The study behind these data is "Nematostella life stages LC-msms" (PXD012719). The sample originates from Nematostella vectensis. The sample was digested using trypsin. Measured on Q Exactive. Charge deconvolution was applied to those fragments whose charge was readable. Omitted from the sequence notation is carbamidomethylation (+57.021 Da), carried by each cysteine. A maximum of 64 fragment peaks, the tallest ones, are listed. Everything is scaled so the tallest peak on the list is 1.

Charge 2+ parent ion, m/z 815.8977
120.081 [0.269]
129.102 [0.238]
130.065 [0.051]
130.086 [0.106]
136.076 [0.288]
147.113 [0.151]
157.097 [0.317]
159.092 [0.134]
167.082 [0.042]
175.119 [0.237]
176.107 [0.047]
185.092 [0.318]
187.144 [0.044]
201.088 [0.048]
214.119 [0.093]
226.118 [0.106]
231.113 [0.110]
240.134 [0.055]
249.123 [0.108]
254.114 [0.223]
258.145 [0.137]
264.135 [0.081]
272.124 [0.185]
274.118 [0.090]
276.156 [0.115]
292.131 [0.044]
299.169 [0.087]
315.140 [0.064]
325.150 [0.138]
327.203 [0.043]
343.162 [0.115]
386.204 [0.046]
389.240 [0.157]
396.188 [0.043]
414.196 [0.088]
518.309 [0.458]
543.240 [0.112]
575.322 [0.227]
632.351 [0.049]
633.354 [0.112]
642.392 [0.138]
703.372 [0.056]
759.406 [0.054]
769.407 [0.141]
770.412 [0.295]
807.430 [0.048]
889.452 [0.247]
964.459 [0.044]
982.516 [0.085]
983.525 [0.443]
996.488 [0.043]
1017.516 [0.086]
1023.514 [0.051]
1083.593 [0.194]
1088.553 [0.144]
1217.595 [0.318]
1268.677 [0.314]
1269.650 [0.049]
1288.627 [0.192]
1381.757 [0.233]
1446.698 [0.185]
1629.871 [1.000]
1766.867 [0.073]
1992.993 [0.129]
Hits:
1. SPSAAEAQWQWLEK	99%
Mods: none | Formula: C74H107N19O23 | Precursor error: +1.3 ppm | Share of listed intensity explained: 41% | Backbone bonds with an ion: 12 of 13 | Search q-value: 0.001 | Organism: Nematostella vectensis
Annotated peaks: 129.102 [y1-H2O]; 130.086 [y1-NH3]; 147.113 [y1]; 157.097 [a2]; 159.092 [imm W]; 167.082 [b2-H2O]; 185.092 [b2]; 254.114 [b3-H2O]; 258.145 [y2-H2O]; 272.124 [b3]; 276.156 [y2]; 325.150 [b4-H2O]; 343.162 [b4]; 386.204 [a5]; 389.240 [y3]; 396.188 [b5-H2O]; 414.196 [b5]; 543.240 [b6]; 575.322 [y4]; 703.372 [y5]; 889.452 [y6]; 1017.516 [y7]; 1088.553 [y8]; 1217.595 [y9]; 1288.627 [y10]; 1446.698 [y12]